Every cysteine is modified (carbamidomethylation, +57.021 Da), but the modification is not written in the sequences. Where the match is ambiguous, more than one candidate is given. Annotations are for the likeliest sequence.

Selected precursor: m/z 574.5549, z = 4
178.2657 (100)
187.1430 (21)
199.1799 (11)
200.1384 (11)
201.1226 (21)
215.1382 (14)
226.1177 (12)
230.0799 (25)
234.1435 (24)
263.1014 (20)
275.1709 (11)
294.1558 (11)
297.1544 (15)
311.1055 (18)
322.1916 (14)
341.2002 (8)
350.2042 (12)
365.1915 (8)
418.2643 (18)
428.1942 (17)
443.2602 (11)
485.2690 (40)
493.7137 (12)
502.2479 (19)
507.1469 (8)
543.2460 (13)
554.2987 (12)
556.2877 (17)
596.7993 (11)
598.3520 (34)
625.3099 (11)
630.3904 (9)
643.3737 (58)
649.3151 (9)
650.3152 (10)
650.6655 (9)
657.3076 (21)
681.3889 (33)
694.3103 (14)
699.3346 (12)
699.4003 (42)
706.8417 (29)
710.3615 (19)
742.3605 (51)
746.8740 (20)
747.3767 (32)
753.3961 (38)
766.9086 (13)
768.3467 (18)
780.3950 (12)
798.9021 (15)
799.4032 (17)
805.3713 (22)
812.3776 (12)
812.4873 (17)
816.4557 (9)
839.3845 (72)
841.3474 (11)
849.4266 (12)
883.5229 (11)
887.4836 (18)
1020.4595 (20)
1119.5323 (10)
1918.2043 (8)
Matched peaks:
- 234.1435: y2
- 418.2643: y4
- 643.3737: y6
- 322.1916: y6 2+
- 1020.4595: y9
- 1119.5323: y10
- 657.3076: y12 2+
- 706.8417: y13 2+
- 742.3605: y14 2+
- 798.9021: y15 2+
- 849.4266: y16 2+
- 485.2690: b5
- 598.3520: b6
- 699.4003: b7
- 350.2042: b7 2+
- 812.4873: b8
- 883.5229: b9
- 753.3961: b15 2+
- 201.1226: y4-NH3 2+
- 625.3099: y12-CH4SO 2+
- 710.3615: y14-CH4SO 2+
- 766.9086: y15-CH4SO 2+
- 681.3889: b7-H2O
- 341.2002: b7-H2O 2+
- 187.1430: int. LT-CO
- 215.1382: int. LT
- 226.1177: int. PQ
- 294.1558: int. VGH
- 297.1544: int. PQA
- 365.1915: int. AVGH
- 799.4032: y15 2+ 13C
Peptide call: KVADALTLAVGHVDDM(+15.99)PQALSK [firm]
Chemical formula: C99H167N27O33S
Error: -1.5 ppm
Bonds covered: 12 of 21

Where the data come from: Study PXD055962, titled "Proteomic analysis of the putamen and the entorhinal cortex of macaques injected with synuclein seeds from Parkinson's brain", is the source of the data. The sample: organism: Papio (baboon). Proteolysis: trypsin. Fragmentation was carried out by HCD, with Orbitrap Fusion Lumos as the instrument.